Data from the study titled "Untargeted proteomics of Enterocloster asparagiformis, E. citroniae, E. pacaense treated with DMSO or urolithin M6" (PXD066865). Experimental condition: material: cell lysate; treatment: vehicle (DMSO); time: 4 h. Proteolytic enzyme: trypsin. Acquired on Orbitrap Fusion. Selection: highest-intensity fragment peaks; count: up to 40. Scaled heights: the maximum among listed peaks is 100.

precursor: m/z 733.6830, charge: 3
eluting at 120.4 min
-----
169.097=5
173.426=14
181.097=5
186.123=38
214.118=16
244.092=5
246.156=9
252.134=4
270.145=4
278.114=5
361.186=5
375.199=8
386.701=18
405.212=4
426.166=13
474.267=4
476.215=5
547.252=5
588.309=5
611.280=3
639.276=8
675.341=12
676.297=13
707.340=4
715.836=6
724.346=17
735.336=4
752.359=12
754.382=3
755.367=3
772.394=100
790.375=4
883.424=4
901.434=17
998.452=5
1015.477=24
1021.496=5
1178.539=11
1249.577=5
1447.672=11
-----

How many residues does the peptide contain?
The peptide has 19 residues.

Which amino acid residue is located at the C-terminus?
Arginine, R.

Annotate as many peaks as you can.
y2 (246.156); y3 (375.199); y4 (474.267); y5 (588.309); y6 (675.341); y7 (772.394); y7++ (386.701); y8 (901.434); y9 (1015.477); y10 (1178.539); y11 (1249.577); y13 (1447.672); y13++ (724.346); b2 (214.118); b3 (361.186); b4 (476.215); b5 (639.276); b6 (752.359); b9 (1021.496); y7-H2O (754.382); y7-NH3 (755.367); y8-H2O (883.424); y9-NH3 (998.452); y13-NH3++ (715.836); b6-NH3 (735.336); a2 (186.123); a5 (611.280); NE internal (244.092); PTA-H2O internal (252.134); PTA internal (270.145); YN internal (278.114); FDY internal (426.166); PTAYN internal (547.252); PTAYNE internal (676.297)

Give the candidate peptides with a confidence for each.
NVFDYLPTAYNEPSNVEAR, firm

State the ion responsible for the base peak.
Peak at m/z 772.394, assigned y7: the last 7 residues (PSNVEAR), charge 1+.

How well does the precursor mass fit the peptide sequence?
Taking 733.6833 as the calculated m/z, the error equals -0.4 ppm.

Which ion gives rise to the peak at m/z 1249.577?
That's y11 at m/z 1249.577, in other words the last 11 residues (AYNEPSNVEAR), charge 1+.

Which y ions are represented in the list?
y2, y3, y4, y5, y6, y7, y8, y9, y10, y11 and y13.